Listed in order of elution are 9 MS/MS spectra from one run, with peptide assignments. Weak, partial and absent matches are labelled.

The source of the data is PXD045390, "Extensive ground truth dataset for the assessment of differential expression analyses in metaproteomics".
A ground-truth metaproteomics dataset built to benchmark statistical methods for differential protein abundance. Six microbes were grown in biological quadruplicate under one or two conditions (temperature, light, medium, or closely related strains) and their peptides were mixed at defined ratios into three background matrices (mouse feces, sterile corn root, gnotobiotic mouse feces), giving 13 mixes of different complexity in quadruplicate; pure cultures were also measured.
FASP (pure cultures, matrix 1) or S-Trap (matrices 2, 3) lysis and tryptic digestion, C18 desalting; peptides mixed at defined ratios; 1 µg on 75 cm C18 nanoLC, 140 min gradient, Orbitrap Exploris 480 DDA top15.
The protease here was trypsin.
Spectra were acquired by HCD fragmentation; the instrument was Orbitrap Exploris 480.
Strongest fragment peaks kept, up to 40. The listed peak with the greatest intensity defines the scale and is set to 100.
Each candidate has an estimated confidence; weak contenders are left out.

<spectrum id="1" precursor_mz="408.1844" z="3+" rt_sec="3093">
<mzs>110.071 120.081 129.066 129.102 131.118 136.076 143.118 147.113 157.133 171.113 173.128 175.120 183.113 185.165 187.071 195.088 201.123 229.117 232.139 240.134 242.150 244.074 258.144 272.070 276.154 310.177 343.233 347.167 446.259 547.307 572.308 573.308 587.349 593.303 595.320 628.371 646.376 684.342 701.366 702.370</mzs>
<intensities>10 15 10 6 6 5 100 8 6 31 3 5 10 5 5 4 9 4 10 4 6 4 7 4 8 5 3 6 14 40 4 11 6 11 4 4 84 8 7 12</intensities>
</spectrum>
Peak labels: {"175.12": "y1", "232.14": "y2", "347.17": "y3", "593.30": "y5", "272.07": "b2-NH3", "110.07": "immonium H", "120.08": "immonium F"}
Possible peptides:
1) QC(cam)FGHFVDGR, 0.90

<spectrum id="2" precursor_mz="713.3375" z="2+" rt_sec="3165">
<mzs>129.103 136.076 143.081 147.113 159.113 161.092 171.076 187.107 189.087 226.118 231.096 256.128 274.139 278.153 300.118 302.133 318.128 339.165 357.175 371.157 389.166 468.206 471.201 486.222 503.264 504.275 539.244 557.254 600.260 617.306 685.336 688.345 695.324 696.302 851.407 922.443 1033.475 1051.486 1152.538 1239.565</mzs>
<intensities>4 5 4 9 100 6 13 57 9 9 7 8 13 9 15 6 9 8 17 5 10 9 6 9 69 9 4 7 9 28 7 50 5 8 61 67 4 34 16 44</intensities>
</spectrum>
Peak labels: {"147.11": "y1", "278.15": "y2", "503.26": "y4", "617.31": "y5", "688.35": "y6", "851.41": "y7", "922.44": "y8", "1051.49": "y9", "1152.54": "y10", "1239.57": "y11", "187.11": "b2", "274.14": "b3", "129.10": "y1-H2O", "1033.48": "y9-H2O", "256.13": "b3-H2O", "357.18": "b4-H2O", "486.22": "b5-H2O", "557.25": "b6-H2O", "159.11": "a2", "161.09": "internal-ST-CO", "171.08": "internal-ST-H2O", "189.09": "internal-ST", "226.12": "internal-PQ", "231.10": "internal-TE", "300.12": "internal-STE-H2O", "302.13": "internal-TEA", "318.13": "internal-STE", "389.17": "internal-STEA", "471.20": "internal-NPQM", "136.08": "immonium Y"}
Possible peptides:
1) SVSTEAYANPQMK, 0.99

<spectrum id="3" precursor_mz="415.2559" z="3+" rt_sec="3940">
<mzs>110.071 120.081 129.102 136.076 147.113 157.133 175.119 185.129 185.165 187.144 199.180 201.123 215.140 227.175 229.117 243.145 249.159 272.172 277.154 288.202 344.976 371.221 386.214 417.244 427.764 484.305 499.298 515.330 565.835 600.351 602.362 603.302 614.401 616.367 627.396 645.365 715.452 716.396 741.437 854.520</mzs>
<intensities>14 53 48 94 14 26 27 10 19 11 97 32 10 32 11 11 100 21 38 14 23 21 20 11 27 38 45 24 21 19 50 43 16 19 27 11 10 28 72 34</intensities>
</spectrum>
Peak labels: {"175.12": "y1", "272.17": "y2", "386.21": "y3", "499.30": "y4", "627.40": "y5", "741.44": "y6", "371.22": "y6 2+", "854.52": "y7", "427.76": "y7 2+", "484.31": "y8 2+", "565.84": "y9 2+", "277.15": "b2", "249.16": "a2", "199.18": "internal-II-CO", "227.18": "internal-II", "243.15": "internal-NK", "136.08": "immonium Y"}
Possible peptides:
1) IYIINKLNPR, 0.99

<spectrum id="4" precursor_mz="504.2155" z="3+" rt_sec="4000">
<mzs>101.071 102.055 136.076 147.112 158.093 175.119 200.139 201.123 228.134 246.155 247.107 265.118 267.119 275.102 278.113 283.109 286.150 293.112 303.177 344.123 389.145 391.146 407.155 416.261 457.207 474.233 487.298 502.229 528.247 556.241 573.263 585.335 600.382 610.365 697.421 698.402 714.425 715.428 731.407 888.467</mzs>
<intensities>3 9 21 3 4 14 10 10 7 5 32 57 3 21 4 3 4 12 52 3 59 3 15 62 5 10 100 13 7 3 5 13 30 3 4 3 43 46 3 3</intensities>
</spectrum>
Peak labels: {"147.11": "y1", "389.15": "b3", "201.12": "a2", "136.08": "immonium Y"}
Possible peptides:
1) DIC(cam)HDAGDYVSMK, 0.45
2) EYSGDASTENPNAR, 0.10
Another sequence also explains some of the peaks.
Further peaks fit a co-eluting peptide: EYNLALGAR, 2+, precursor 503.77. Ions: y1 175.12, y2 246.16, b2 293.11, y3 303.18, b3 407.16, y4 416.26, y5 487.30, y6 600.38, y7 714.43

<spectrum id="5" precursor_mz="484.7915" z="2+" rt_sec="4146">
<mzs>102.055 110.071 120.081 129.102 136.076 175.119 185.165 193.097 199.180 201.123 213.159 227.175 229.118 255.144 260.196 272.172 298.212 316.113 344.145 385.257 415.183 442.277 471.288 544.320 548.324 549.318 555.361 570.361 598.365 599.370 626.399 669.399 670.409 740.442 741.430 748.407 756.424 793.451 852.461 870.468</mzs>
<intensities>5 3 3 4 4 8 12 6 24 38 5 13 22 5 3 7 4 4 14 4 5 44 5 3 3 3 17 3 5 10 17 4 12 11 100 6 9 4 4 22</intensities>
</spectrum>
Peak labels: {"260.20": "y2", "471.29": "y4", "570.36": "y5", "756.42": "y7", "213.16": "b2", "129.10": "y1-H2O", "185.17": "a2"}
Possible peptides:
1) VLADVPNIK, 0.90
Further peaks fit a co-eluting peptide: VEDALGLPR, 2+, precursor 485.27. Ions: y1 175.12, b2 229.12, y2 272.17, b3 344.15, y3 385.26, b4 415.18, y4 442.28, y5 555.36, y6 626.40, y8 870.47

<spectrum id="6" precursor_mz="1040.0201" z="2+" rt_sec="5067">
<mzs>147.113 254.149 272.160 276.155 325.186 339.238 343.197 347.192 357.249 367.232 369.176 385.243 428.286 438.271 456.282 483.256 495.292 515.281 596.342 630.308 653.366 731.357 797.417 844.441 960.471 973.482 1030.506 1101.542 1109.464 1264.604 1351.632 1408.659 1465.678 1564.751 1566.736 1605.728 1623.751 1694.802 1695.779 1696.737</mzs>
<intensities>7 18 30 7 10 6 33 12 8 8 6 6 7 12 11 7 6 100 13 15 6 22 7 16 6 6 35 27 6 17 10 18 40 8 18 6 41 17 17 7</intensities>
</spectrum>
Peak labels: {"147.11": "y1", "276.16": "y2", "347.19": "y3", "515.28": "y5", "630.31": "y6", "731.36": "y7", "844.44": "y8", "973.48": "y9", "1030.51": "y10", "1101.54": "y11", "1264.60": "y12", "1351.63": "y13", "1408.66": "y14", "1465.68": "y15", "1566.74": "y16", "1623.75": "y17", "272.16": "b3", "385.24": "b4", "456.28": "b5", "1564.75": "b17", "1605.73": "y17-H2O", "254.15": "b3-H2O", "367.23": "b4-H2O", "438.27": "b5-H2O", "495.29": "b6-H2O", "596.34": "b7-H2O", "653.37": "b8-H2O", "797.42": "b10-H2O", "960.47": "b11-H2O", "357.25": "a4", "428.29": "a5", "343.20": "internal-GTLA", "369.18": "internal-PAAE"}
Possible peptides:
1) IGTLAGTGGSYAGEITDPAAEK, 0.99

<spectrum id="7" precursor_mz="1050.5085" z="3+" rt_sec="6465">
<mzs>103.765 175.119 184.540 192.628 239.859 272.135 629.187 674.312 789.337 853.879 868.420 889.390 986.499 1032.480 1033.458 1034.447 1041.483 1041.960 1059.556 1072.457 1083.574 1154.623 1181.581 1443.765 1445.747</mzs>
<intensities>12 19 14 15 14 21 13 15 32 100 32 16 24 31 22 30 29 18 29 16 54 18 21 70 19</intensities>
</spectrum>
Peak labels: {"175.12": "y1", "1083.57": "y10", "1154.62": "y11", "1443.77": "y14", "272.14": "b2", "674.31": "b6", "789.34": "b7", "853.88": "b15 2+", "889.39": "b16 2+"}
Possible peptides:
1) RDATTEDEDRFAAIDAFAAPGTPLNESLR, 0.90

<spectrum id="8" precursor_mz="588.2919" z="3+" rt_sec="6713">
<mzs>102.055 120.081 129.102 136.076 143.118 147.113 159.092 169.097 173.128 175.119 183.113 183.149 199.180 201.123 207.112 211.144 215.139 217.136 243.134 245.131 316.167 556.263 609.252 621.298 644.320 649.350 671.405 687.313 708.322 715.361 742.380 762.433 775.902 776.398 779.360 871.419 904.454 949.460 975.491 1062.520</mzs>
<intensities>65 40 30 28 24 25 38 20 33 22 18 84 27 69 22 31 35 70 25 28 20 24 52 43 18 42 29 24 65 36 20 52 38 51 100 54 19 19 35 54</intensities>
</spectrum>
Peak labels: {"147.11": "y1", "609.25": "y5", "708.32": "y6", "779.36": "y7", "245.13": "b2", "316.17": "b3", "742.38": "b7", "871.42": "b8", "129.10": "y1-H2O", "644.32": "y6-CH4SO", "715.36": "y7-CH4SO", "217.14": "a2", "556.26": "internal-PSLEE", "102.06": "immonium E"}
Possible peptides:
1) MIAPSLEEIAVEM(ox)EGK, 0.99

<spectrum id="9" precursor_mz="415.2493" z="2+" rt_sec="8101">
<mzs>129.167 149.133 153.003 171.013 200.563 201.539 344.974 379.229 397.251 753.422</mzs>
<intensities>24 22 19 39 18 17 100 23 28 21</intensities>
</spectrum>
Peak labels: {"397.25": "y3"}
Possible peptides:
1) IFTAIHK, 0.60